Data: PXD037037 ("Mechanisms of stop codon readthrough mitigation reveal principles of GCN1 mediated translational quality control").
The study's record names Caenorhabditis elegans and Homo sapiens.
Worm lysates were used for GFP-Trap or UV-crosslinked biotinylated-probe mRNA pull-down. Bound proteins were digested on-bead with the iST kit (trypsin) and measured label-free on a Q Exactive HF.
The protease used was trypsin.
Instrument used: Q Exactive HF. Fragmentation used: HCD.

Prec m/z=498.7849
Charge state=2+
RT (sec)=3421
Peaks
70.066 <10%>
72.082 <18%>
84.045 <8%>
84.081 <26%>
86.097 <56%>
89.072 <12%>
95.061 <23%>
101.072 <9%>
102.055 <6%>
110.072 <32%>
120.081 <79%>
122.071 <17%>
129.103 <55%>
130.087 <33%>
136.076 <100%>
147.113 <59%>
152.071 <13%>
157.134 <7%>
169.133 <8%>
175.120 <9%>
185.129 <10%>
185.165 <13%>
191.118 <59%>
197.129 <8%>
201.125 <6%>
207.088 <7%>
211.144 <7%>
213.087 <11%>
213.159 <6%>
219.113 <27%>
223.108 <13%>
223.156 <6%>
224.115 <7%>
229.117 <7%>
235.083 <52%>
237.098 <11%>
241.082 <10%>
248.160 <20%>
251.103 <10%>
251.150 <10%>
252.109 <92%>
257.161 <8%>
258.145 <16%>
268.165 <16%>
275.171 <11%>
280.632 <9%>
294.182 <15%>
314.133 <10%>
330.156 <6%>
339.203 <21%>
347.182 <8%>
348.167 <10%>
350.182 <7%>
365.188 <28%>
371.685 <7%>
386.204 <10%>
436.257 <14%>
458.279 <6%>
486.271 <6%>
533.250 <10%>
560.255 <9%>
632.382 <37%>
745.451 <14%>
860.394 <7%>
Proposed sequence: NHLPVAAFK
Certainty: 99%
Chemical formula: C47H73N13O11
Calculated mass: 995.5553 Da
Precursor error: -0.0 ppm
Matched intensity: 65%
Cleavages seen: 6 of 8
Protein match: Coatomer subunit alpha (copa-1, Q9N4H7)
Residues: 1003-1011
Organism: Caenorhabditis elegans
Neutral mass: 995.555 Da
Order not fixed by the main ion series: N1-H2
Assigned peaks: {"immonium P": 70.066, "immonium V": 72.082, "immonium K-NH3": 84.081, "immonium L/I": 86.097, "immonium H": 110.072, "immonium F": 120.081, "y1-H2O": 129.103, "y1-NH3": 130.087, "y1": 147.113, "int PV-CO": 169.133, "int AF-CO": 191.118, "int PV": 197.129, "int LP": 211.144, "int AF": 219.113, "int HL-CO": 223.156, "a2": 224.115, "b2-NH3": 235.083, "int HL": 251.150, "b2": 252.109, "y5^2": 268.165, "y2": 294.182, "int PVAA": 339.203, "b3-H2O": 347.182, "b3-NH3": 348.167, "b3": 365.188, "y4": 436.257, "int PVAAF": 486.271, "y6": 632.382, "y7": 745.451}